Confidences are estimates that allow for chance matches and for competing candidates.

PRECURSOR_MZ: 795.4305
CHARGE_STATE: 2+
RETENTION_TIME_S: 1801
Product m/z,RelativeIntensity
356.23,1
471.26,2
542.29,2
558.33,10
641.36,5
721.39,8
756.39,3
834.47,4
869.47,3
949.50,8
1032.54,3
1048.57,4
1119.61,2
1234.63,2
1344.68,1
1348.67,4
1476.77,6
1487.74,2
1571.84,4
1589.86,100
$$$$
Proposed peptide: LKNDAVDIYPSQVK [99%]
Mods: none
Formula: C71H116N18O23
Intensity explained: 97%
Bond coverage: 10 of 13
From protein: T9SS C-terminal target domain-containing protein (D1632_17685, A0A3M7L5X6)
Observed mass: 1588.846 Da
Peptide ends: one end was not made by the enzyme
Annotation: 356.23: b3, 471.26: b4, 542.29: b5, 558.33: y5, 641.36: b6, 721.39: y6, 756.39: b7, 834.47: y7, 869.47: b8, 949.50: y8, 1032.54: b9, 1048.57: y9, 1119.61: y10, 1234.63: y11, 1344.68: b12, 1348.67: y12, 1476.77: y13, 1589.86: precursor

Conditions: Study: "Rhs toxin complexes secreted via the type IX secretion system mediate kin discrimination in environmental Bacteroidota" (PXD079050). Species sampled: Chryseobacterium nematophagum. Conditions of this sample: material: culture supernatant (secreted proteins); genotype: wild type; time: overnight culture; extract: TCA precipitation. Digestion: trypsin. The instrument used was timsTOF HT.